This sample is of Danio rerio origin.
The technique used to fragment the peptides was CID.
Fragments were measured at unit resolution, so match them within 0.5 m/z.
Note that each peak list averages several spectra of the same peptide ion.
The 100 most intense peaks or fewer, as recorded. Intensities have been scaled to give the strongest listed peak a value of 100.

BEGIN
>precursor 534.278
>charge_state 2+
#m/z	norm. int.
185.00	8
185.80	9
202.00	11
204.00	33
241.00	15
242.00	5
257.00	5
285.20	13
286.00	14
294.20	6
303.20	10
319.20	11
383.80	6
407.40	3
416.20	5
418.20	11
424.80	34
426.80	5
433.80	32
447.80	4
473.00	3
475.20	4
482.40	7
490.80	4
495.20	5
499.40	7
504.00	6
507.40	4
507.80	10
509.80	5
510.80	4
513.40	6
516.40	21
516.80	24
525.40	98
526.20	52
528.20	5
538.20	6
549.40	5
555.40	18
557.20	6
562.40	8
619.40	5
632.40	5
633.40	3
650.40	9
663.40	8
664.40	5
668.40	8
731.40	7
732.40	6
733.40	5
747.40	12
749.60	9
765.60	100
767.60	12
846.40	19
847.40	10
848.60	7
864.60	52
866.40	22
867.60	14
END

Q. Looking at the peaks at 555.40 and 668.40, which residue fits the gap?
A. Subtraction gives 113.00, which matches the residue mass of leucine or isoleucine (L/I) (113.08).

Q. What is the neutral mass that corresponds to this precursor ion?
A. 1066.541 Da, the result of (m/z minus 1.00728) times 2.

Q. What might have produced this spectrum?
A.
  SNTPIHVDGK | 0.99

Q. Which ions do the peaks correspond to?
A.
185.00  b2-NH3
202.00  b2
204.00  y2
285.20  b3-H2O
286.00  b3-NH3
303.20  b3
319.20  y3
418.20  y4
433.80  y8(2+)
495.20  b5-H2O
513.40  b5
525.40  precursor-H2O(2+)
555.40  y5
632.40  b6-H2O
650.40  b6
668.40  y6
731.40  b7-H2O
747.40  y7-H2O
749.60  b7
765.60  y7
846.40  b8-H2O
864.60  b8
866.40  y8
867.60  y8 M+1

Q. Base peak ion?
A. m/z 765.60 is y7: the last 7 residues (PIHVDGK), charge 1+.

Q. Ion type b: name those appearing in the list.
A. b2, b3, b5, b6, b7 and b8.